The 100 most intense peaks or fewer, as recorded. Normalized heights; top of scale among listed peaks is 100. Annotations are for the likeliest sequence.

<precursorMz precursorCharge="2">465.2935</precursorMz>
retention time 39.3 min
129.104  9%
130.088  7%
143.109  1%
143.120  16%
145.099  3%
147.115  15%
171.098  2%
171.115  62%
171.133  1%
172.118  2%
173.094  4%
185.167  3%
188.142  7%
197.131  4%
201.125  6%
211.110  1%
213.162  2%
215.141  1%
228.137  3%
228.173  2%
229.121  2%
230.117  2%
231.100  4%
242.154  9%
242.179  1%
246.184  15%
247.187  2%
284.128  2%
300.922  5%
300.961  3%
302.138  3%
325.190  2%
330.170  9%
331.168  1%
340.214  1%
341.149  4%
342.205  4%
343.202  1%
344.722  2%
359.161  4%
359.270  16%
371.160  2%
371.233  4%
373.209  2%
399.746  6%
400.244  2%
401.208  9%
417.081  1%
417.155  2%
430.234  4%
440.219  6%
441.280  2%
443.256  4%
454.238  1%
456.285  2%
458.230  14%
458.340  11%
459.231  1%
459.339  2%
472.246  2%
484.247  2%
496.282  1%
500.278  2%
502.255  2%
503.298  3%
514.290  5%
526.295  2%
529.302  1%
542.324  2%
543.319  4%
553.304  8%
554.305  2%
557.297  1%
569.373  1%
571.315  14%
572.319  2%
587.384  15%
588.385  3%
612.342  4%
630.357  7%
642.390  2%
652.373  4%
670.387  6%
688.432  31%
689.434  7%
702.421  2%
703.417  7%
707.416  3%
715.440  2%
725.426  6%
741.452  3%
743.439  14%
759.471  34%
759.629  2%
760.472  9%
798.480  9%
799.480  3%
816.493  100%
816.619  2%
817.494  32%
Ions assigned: 147.115 y1 +K, 246.184 y2 +V, 359.270 y3 +I, 458.340 y4 +V, 587.384 y5 +E, 688.432 y6 +T, 344.722 y6++, 759.471 y7 +A, 816.493 y8 +G, 171.115 b2 +LG, 242.154 b3 +A, 343.202 b4 +T, 472.246 b5 +E, 571.315 b6 +V, 129.104 y1-H2O, 130.088 y1-NH3, 228.173 y2-H2O, 569.373 y5-H2O, 371.233 y7-H2O++, 798.480 y8-H2O, 399.746 y8-H2O++, 325.190 b4-H2O, 454.238 b5-H2O, 553.304 b6-H2O, 143.120 a2, 543.319 a6, 456.285 p-H2O++, 145.099 internal AT-CO, 173.094 internal AT, 185.167 internal VI-CO, 201.125 internal EV-CO, 211.110 internal EV-H2O, 213.162 internal VI, 229.121 internal EV, 230.117 internal GAT, 231.100 internal TE, 284.128 internal ATE-H2O, 302.138 internal ATE, 330.170 internal TEV, 342.205 internal EVI, 359.161 internal GATE, 401.208 internal ATEV, 441.280 internal EVIV, 443.256 internal TEVI, 172.118 b2 iso1, 247.187 y2 iso1, 400.244 y8-H2O++ iso1, 459.339 y4 iso1, 554.305 b6-H2O iso1, 572.319 b6 iso1, 588.385 y5 iso1, 689.434 y6 iso1, 760.472 y7 iso1, 799.480 y8-H2O iso1, 817.494 y8 iso1
Putative IDs:
1. LGATEVIVK (near certain)
Molecular formula: C42H76N10O13 | Mass error: +14.1 ppm | Cleavages seen: 8 of 8 | Neutral mass: 928.572 Da | Order not shown by the fragments: none

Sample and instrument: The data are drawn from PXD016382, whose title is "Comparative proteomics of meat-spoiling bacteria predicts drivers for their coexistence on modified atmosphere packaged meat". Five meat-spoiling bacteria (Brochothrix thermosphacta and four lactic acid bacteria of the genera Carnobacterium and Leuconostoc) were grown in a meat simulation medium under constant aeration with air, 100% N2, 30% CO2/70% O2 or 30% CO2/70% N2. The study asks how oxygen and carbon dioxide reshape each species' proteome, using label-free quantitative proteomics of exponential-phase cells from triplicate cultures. Experimental condition: material: bacterial cells; medium: meat simulation medium; time: exponential growth phase. Cleaved with trypsin. Spectra were recorded on Q Exactive HF-X using HCD fragmentation.